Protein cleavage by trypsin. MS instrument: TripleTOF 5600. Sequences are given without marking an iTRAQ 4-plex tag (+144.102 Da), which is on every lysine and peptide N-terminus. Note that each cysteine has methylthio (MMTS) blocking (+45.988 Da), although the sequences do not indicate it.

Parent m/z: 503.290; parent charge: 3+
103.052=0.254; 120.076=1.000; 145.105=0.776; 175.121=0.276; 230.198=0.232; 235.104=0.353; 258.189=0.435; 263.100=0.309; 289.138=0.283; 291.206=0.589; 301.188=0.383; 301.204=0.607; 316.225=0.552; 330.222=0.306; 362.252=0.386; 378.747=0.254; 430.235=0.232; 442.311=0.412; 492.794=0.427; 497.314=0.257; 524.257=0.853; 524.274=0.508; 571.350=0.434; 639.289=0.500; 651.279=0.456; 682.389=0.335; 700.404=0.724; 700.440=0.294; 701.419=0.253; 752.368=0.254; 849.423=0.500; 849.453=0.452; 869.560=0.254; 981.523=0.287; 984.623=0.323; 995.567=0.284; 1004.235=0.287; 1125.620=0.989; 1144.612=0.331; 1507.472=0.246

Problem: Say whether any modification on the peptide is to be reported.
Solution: Modifications to report: none.

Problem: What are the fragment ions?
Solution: y1 175.121, y4 524.257, y5 639.289, y6 752.368, y7 849.423, b1 258.189, b3^2 330.222, b4^2 378.747, b5 869.560, b6^2 492.794, y2-NH3 289.138, a1 230.198

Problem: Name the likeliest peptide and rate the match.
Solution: LKEPLDFAMR (very strong)

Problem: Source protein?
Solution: Probable LRR receptor-like serine/threonine-protein kinase At1g06840 (At1g06840, C0LGD7), residues 714 to 723 (other genes whose proteins hold it: 1).

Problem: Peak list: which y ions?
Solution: y1, y4, y5, y6 and y7.

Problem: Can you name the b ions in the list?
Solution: b1, b3, b4, b5 and b6.